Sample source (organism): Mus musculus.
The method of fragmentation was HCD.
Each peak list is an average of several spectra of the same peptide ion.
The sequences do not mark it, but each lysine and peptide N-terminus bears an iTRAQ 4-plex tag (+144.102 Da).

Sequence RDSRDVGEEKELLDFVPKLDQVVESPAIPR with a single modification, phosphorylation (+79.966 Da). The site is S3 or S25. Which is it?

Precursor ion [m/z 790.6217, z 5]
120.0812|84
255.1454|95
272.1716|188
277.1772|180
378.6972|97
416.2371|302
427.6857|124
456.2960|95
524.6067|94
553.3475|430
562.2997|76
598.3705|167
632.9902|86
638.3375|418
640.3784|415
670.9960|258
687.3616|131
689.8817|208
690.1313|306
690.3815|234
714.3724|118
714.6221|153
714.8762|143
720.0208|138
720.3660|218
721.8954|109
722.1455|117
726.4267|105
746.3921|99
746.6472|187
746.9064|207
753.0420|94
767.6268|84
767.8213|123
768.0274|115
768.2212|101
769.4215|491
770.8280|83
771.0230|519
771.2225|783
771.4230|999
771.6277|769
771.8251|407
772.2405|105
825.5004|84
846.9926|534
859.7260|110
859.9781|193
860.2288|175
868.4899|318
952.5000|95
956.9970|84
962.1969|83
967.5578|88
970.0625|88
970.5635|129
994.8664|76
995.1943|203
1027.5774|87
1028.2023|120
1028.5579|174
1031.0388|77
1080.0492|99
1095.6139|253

Assigned site S3: RDS(ph)RDVGEEKELLDFVPKLDQVVESPAIPR. The evidence from y6 at 640.3784, y7 at 769.4215 and y14^2 at 846.9926 fits S3 and not S25.

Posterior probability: 99%
Labelled peaks: 120.08 is imm F, 255.15 is y2-17, 272.17 is y2, 277.18 is y5^2, 378.70 is b5-98^2, 416.24 is b2, 427.69 is b5^2, 456.30 is y4, 553.35 is y5, 598.37 is int. PKLD, 640.38 is y6, 671.00 is b14^3, 720.02 is b15^3, 720.37 is b15^3+i, 726.43 is int. PKLDQ, 753.04 is b16^3, 769.42 is y7, 771.02 is prec-98^5, 771.22 is prec-98^5+i, 771.42 is prec-98^5+2i, 771.63 is prec-98^5+3i, 825.50 is int. PKLDQV, 846.99 is y14^2, 868.49 is y8, 957.00 is b14-98^2, 967.56 is y9, 970.06 is y16^2, 970.56 is y16^2+i, 1027.58 is y17^2, 1095.61 is y10